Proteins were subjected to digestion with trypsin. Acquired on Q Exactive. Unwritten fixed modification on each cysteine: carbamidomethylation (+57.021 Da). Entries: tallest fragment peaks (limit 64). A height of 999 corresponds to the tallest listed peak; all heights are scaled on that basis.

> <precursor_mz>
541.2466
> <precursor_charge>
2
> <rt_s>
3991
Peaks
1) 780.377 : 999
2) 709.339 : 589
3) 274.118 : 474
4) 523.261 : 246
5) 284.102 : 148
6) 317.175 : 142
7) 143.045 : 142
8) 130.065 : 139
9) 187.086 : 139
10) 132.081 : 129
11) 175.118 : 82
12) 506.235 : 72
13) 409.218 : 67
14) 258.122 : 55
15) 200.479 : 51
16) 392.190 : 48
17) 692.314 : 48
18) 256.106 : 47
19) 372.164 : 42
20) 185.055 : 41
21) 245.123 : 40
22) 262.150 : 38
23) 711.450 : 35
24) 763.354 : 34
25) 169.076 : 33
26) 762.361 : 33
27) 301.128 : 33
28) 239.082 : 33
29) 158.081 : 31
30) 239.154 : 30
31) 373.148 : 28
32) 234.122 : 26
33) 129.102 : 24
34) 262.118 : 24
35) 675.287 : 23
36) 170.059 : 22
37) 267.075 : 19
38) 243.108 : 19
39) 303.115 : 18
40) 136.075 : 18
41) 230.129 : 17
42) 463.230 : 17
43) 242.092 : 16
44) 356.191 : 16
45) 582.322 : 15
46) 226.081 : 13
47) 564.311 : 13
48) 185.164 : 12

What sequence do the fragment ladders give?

Precursor: m/z 541.2466; charge: 2+; neutral mass: 1080.479 Da.

y series from the C-terminal end, starting value H2O + H+ (19.018):
y1 175.118: +156.100 = R
y2 262.150: +87.032 = S
y3 409.218: +147.068 = F
y4 523.261: +114.043 = N
y5 709.339: +186.078 = W
y6 780.377: +71.038 = A
From the last y ion up to MH+: 301.11 = possibly D + W (order not shown)

Reading, N- to C-terminus: (301.11 Da)AWNFSR (unresolved stretches are given as masses).

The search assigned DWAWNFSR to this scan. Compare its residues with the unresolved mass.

DW weighs 301.106, for the gap of 301.11.
The peptide's calculated mass is 1080.478 Da.

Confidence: high, 99%
Annotated peaks: 175.118 y1, 262.150 y2, 409.218 y3, 523.261 y4, 709.339 y5, 780.377 y6, 373.148 b3, 245.123 y2-NH3, 392.190 y3-NH3, 506.235 y4-NH3, 692.314 y5-NH3, 762.361 y6-H2O, 763.354 y6-NH3, 284.102 b2-H2O, 274.118 a2, 230.129 internal-WA-CO, 234.122 internal-NF-CO, 258.122 internal-WA, 262.118 internal-NF, 301.128 internal-WN, 372.164 internal-AWN